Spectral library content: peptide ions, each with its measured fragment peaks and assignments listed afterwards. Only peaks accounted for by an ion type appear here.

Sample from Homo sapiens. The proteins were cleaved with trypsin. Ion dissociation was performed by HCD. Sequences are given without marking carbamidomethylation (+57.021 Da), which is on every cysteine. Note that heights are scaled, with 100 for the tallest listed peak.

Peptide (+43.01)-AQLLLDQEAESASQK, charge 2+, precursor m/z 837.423
101.071 (17) = imm. Q
115.051 (9) = b1
129.102 (10) = y1-H2O
130.087 (7) = y1-NH3
147.113 (10) = y1
199.180 (4) = internal LL-CO
215.114 (5) = a2
216.098 (5) = internal SQ
227.176 (4) = internal LL
242.150 (4) = internal QL
243.109 (84) = b2
258.145 (4) = y2-NH3
275.172 (4) = y2
328.198 (11) = a3
339.166 (4) = b3-NH3
356.193 (100) = b3
362.204 (19) = y3
433.241 (9) = y4
469.277 (39) = b4
520.273 (19) = y5
582.362 (7) = b5
649.315 (10) = y6
720.352 (15) = y7
849.397 (9) = y8
954.488 (4) = b8
960.431 (7) = y9-NH3
977.454 (11) = y9
1092.481 (33) = y10
1187.551 (4) = y11-H2O
1188.547 (4) = y11-NH3
1205.566 (32) = y11
1318.649 (10) = y12
Confidence: 99%

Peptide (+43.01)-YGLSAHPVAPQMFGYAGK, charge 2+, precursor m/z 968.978
101.071 (15) = imm. Q
104.053 (11) = imm. M
110.072 (56) = imm. H
120.081 (34) = imm. F
129.102 (38) = y1-H2O
130.086 (11) = y1-NH3
136.076 (39) = imm. Y
147.112 (22) = y1
186.123 (9) = y2-H2O
204.134 (29) = y2
226.118 (13) = internal PQ
264.097 (22) = b2
268.166 (9) = internal PVA
275.171 (28) = y3
359.170 (9) = b3-H2O
377.181 (29) = b3
438.238 (13) = y4
446.203 (20) = b4-H2O
495.255 (23) = y5
517.239 (25) = b5-H2O
642.325 (17) = y6
644.311 (17) = a6
672.309 (38) = b6
701.849 (18) = y13^2
773.365 (9) = y7
865.934 (11) = y17^2
868.429 (12) = b8
939.467 (30) = b9
960.462 (18) = prec-NH3^2
998.476 (42) = y9
1069.511 (18) = y10
1164.581 (13) = b11
1265.636 (100) = y12
1295.614 (9) = b12
Confidence: 99%

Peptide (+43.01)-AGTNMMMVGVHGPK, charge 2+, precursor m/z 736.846
104.053 (9) = imm. M
110.072 (17) = imm. H
115.051 (17) = b1
129.102 (24) = y1-H2O
130.086 (15) = y1-NH3
147.113 (27) = y1
172.072 (18) = b2
216.098 (14) = internal TN
244.165 (16) = y2
245.124 (9) = a3
246.091 (15) = internal NM
255.109 (36) = b3-H2O
273.119 (34) = b3
301.187 (48) = y3
369.152 (30) = b4-H2O
387.162 (34) = b4
438.246 (48) = y4
501.177 (14) = b5-NH3
518.203 (56) = b5
537.312 (12) = y5
594.336 (78) = y6
642.309 (13) = y12-H2O^2
649.238 (12) = b6
679.825 (9) = y13^2
693.405 (65) = y7
824.445 (100) = y8
955.486 (88) = y9
1086.526 (33) = y10
1200.568 (20) = y11
Confidence: 99%

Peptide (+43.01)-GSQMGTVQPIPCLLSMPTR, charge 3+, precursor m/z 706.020
101.035 (8) = b1
101.071 (14) = imm. Q
104.053 (7) = imm. M
173.129 (6) = internal TV-CO
175.119 (11) = y1
183.149 (38) = internal PI-CO
188.067 (5) = b2
198.087 (5) = internal SQ-H2O
201.123 (10) = internal TV
211.144 (8) = internal PI
216.098 (7) = internal SQ
228.134 (12) = internal VQ
230.096 (6) = internal PC-CO
258.090 (14) = internal PC
298.115 (23) = b3-H2O
316.125 (27) = b3
339.202 (7) = internal QPI
371.173 (9) = internal IPC
373.221 (8) = y3
447.165 (13) = b4
504.186 (5) = b5
504.261 (5) = y4
537.776 (24) = y9^2
587.221 (13) = b6-H2O
591.290 (16) = y5
605.232 (5) = b6
686.290 (14) = b7-H2O
704.382 (14) = y6
814.347 (7) = b8-H2O
817.460 (12) = y7
977.496 (8) = y8
1074.544 (100) = y9
1284.683 (13) = y11
Confidence: 99%